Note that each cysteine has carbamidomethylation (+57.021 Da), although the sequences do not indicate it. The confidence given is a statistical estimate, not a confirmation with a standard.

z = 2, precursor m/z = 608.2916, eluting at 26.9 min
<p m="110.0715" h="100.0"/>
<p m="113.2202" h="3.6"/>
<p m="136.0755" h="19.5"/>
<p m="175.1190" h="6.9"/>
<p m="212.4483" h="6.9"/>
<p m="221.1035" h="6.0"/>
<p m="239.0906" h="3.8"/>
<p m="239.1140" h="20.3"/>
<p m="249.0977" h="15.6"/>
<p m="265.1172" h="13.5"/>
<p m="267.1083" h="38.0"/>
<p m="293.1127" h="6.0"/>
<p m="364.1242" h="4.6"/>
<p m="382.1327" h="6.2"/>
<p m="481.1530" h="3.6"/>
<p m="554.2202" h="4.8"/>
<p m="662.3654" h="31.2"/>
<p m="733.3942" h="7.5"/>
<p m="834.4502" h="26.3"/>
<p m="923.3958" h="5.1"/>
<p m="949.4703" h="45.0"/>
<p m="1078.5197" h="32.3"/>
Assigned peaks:
110.0715	imm H
175.1190	y1
239.1140	a2
249.0977	b2-18
267.1083	b2
364.1242	b3-18
382.1327	b3
554.2202	b5
662.3654	y6
733.3942	y7
834.4502	y8
949.4703	y9
1078.5197	y10
Shortlist:
- HEDTAPGFVSR, high, 99%
Share of listed intensity explained: 83% | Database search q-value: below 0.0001 | Precursor neutral mass: 1214.569 Da

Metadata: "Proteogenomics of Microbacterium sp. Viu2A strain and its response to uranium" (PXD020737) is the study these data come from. Taxon: Microbacterium sp. Shotgun proteomics of the bacterium Microbacterium sp. Viu2A exposed to 10 µM uranyl nitrate versus an unexposed control. Cells were sampled 30 min, 4 h and 24 h after exposure, and proteins were identified against a database derived from the strain's complete genome. Conditions of this sample: strain: Viu2A. The sample was digested using trypsin. The peptides were measured on Q Exactive HF.